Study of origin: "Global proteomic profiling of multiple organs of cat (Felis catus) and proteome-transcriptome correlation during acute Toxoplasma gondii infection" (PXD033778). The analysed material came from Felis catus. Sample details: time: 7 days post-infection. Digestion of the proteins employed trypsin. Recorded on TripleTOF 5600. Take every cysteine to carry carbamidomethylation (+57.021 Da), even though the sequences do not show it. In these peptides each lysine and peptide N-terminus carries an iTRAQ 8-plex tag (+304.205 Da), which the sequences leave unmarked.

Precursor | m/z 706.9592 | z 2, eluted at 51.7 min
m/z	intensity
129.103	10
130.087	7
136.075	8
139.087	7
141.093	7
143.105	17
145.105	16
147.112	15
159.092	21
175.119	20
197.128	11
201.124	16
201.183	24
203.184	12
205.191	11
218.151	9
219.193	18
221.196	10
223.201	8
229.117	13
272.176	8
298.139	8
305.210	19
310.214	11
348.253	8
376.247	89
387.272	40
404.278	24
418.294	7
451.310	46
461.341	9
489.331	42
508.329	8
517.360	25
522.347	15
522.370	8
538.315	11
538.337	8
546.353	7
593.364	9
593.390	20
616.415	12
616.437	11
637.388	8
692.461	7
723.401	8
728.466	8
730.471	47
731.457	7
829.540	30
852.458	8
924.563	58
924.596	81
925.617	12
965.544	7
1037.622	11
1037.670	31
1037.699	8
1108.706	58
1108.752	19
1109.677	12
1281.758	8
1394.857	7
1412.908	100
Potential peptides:
1. ALGKFIR	0.45
2. AIPVLLDVLR	0.15
Measured neutral mass: 1411.904 Da
Peaks accounted for, assuming the first:
1412.908	precursor
376.247	b1
924.596	y5
1108.706	b5-NH3
489.331	b2
1037.670	y6
175.119	y1
305.210	cleaved tag
461.341	a2
348.253	a1
546.353	b3